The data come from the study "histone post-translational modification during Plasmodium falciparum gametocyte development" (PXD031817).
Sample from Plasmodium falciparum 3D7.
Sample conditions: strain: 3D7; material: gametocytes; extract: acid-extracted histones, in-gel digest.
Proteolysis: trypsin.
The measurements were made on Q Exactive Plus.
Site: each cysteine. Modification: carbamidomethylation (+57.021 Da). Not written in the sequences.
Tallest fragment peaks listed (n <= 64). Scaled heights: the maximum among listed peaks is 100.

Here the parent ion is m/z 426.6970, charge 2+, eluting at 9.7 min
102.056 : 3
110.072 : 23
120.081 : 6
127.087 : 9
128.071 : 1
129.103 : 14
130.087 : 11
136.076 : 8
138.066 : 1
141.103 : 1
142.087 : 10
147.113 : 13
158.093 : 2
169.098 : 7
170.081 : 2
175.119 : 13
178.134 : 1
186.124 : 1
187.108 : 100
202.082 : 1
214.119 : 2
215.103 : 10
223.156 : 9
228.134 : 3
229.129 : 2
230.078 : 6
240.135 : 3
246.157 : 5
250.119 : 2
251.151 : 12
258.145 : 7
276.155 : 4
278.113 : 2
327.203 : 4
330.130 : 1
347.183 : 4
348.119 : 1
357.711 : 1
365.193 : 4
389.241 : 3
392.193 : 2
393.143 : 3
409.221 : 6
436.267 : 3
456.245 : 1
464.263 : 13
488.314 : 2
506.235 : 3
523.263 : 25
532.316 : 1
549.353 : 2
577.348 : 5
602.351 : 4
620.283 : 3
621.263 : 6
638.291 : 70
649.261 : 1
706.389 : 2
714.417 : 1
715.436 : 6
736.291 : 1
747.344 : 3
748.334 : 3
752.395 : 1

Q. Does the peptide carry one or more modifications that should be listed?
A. Negative.

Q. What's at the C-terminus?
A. Arginine, symbol R.

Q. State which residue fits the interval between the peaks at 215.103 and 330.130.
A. With a residue mass of 115.027, aspartate (D) matches the gap of 115.027.

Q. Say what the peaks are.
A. 175.12 y1, 246.16 y2, 409.22 y3, 523.26 y4, 638.29 y5, 215.10 b2, 330.13 b3, 158.09 y1-NH3, 229.13 y2-NH3, 392.19 y3-NH3, 506.24 y4-NH3, 620.28 y5-H2O, 621.26 y5-NH3, 187.11 a2, 202.08 int. DN-CO, 230.08 int. DN, 250.12 int. NY-CO, 278.11 int. NY, 393.14 int. DNY, 136.08 immonium Y

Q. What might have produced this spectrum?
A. DVDNYAR
Match confidence: 99%
Likely also present: HLNVLEK (2+, m/z 426.75): 147.11 y1, 251.15 b2, 276.16 y2, 365.19 b3, 389.24 y3, 464.26 b4, 577.35 b5, 602.35 y5, 706.39 b6, 715.44 y6